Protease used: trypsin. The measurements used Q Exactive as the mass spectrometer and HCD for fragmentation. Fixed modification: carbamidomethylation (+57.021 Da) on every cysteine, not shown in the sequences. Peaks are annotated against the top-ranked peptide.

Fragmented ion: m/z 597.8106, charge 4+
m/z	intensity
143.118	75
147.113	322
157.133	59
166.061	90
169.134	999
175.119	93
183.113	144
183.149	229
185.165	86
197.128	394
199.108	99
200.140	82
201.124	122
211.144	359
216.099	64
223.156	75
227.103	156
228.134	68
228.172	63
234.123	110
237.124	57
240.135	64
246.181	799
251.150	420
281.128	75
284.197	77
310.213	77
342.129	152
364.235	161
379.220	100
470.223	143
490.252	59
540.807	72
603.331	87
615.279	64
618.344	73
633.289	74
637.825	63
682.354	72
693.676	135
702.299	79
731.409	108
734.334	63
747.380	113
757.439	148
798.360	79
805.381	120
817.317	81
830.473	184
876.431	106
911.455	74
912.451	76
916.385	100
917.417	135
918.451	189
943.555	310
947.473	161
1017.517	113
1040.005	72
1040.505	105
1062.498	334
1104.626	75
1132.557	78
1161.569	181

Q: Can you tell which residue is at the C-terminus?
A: K (lysine).

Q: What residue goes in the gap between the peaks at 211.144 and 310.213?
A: Peak-to-peak difference 99.069; matches valine (V), residue mass 99.068.

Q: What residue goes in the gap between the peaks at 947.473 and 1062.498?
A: A residue mass of 115.027, that of aspartate (D), matches the observed gap of 115.025.

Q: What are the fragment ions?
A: 147.113 (y(1) +K), 246.181 (y(2) +V), 490.252 (y(4) +ED), 618.344 (y(5) +K), 747.380 (y(6) +E), 876.431 (y(7) +E), 947.473 (y(8) +A), 1062.498 (y(9) +D), 1161.569 (y(10) +V), 637.825 (y(11)++ +L), 1040.005 (y(18)++), 693.676 (y(18)+++), 211.144 (b(2) +IP), 310.213 (b(3) +V), 228.172 (y(2)-H2O), 918.451 (y(16)-NH3++), 183.149 (a(2)), 284.197 (ALV internal), 342.129 (PED internal), 470.223 (PEDK internal), 633.289 (PEDKY internal), 734.334 (PEDKYT internal), 1040.505 (y(18)++ iso1)

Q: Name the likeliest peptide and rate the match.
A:
1. IPVPEDKYTALVDAEEKEDVK: 99%

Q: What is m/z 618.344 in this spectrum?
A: Ion: y(5). m/z: 618.344. Corresponds to the last 5 residues (KEDVK), charge 1+.

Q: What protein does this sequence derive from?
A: ATP synthase peripheral stalk subunit d, mitochondrial (Atp5pd, P31399), residues 79 to 99.